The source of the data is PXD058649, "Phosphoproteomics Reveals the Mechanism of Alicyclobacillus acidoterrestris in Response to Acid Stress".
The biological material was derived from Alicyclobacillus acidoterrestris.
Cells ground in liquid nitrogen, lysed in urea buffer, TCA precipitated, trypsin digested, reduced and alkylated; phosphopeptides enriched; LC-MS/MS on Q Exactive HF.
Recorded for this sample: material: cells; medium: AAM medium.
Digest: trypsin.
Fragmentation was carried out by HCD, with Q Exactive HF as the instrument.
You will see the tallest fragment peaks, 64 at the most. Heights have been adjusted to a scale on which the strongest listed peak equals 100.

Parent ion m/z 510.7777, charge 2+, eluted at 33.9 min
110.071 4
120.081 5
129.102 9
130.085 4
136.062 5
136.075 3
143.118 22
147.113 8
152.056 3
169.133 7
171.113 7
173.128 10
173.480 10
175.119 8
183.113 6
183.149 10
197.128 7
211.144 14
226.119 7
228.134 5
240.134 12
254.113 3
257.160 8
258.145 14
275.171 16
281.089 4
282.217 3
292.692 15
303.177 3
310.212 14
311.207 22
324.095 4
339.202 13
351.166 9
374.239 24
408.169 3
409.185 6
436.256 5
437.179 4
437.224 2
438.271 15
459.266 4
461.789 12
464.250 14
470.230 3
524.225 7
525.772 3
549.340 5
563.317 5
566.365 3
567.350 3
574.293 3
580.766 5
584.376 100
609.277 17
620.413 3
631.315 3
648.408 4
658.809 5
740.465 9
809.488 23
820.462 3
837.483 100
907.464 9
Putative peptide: IS[Phospho]GVPIVQK, probability 0.99
PTMs: phosphorylation on S2 | Monoisotopic mass: 1019.5416 Da | Share of listed intensity explained: 56% | Cleavages seen: 6 of 8 | Taxon: Alicyclobacillus acidoterrestris | Observed mass: 1019.541 Da
Fragment annotation: {"584.376": "y5", "374.239": "y3", "809.488": "y8-98", "275.171": "y2", "438.271": "int. PIVQ", "292.692": "y5^2", "258.145": "y2-17", "211.144": "int. PI", "310.212": "int. VPI", "339.202": "b4-98", "461.789": "prec-98^2", "240.134": "b3-98", "183.149": "int. PI-28", "907.464": "y8", "740.465": "y7", "129.102": "y1-18", "147.113": "y1", "257.160": "y2-18", "169.133": "int. VP-28", "197.128": "int. VP", "409.185": "a4", "183.113": "b2-98", "549.340": "b6-98", "228.134": "int. VQ", "436.256": "b5-98", "281.089": "b2", "437.179": "b4", "648.408": "b7-98", "130.085": "y1-17", "324.095": "int. S[Phospho]GV", "567.350": "y5-17"}